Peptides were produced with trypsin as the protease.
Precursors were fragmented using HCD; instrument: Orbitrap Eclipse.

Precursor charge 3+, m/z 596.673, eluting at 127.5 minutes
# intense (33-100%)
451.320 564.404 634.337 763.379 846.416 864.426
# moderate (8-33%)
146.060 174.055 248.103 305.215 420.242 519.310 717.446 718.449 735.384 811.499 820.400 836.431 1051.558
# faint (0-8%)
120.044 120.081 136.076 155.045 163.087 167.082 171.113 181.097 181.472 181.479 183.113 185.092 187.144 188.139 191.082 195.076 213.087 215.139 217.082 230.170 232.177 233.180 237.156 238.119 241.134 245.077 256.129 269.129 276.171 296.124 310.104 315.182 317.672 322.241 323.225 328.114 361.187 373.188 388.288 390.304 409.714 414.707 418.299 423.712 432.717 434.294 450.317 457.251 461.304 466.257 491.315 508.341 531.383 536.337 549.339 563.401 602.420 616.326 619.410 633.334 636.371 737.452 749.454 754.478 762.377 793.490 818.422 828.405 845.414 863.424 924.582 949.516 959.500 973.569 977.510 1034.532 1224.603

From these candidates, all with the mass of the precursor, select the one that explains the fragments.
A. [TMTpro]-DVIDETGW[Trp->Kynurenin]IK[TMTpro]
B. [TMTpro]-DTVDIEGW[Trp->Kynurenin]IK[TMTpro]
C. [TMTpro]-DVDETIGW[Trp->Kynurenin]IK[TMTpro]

Selected: C, [TMTpro]-DVDETIGW[Trp->Kynurenin]IK[TMTpro]. Compare the matched b and y ions: 9 for A, 9 for B and 13 for C.

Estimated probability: 0.90
Identified fragments:
  171.113 int. IG
  187.144 int. TI-CO
  215.139 int. TI
  217.082 int. DE-CO
  245.077 int. DE
  248.103 int. GW[Trp->Kynurenin]
  305.215 whole tag
  361.187 int. IGW[Trp->Kynurenin]
  420.242 b1
  434.294 y1-NH3
  451.320 y1
  491.315 a2
  519.310 b2
  564.404 y2
  616.326 b3-H2O
  634.337 b3
  735.384 a4
  737.452 y3-NH3
  754.478 y3
  763.379 b4
  793.490 y4-H2O
  811.499 y4
  836.431 a5
  846.416 b5-H2O
  864.426 b5
  924.582 y5
  949.516 a6
  959.500 b6-H2O
  977.510 b6
  1034.532 b7
  1224.603 b8